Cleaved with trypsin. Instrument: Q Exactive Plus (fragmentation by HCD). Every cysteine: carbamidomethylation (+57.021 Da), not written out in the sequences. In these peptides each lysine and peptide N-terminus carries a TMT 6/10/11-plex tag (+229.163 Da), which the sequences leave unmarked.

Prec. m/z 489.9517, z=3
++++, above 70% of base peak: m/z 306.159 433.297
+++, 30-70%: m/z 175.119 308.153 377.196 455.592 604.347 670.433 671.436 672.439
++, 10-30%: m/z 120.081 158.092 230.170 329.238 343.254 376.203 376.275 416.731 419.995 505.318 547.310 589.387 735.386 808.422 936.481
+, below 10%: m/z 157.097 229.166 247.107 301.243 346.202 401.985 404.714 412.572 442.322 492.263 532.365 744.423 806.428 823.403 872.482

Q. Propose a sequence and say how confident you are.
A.
#1 M(+15.99)GLFGGAGVGK (almost certain, 99%)

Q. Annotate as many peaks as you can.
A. 120.081: imm(F) | 230.170: whole tag | 376.275: y1 | 433.297: y2 | 532.365: y3 | 547.310: b3 | 589.387: y4 | 744.423: b6-64 | 808.422: b6 | 872.482: b8-64 | 936.481: b8

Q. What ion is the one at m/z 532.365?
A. The peak at m/z 532.365 comes from y3, that is, the last 3 residues (VGK), charge 1+.

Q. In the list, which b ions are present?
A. b3, b6 and b8.

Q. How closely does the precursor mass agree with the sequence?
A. theoretical_mz=489.9513; error=+0.8 ppm.

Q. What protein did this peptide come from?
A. F0F1 ATP synthase subunit beta (DQK91_23480, A0A6P1ZCF9), residues 71 to 81; the same sequence is also encoded elsewhere (other genes: 1).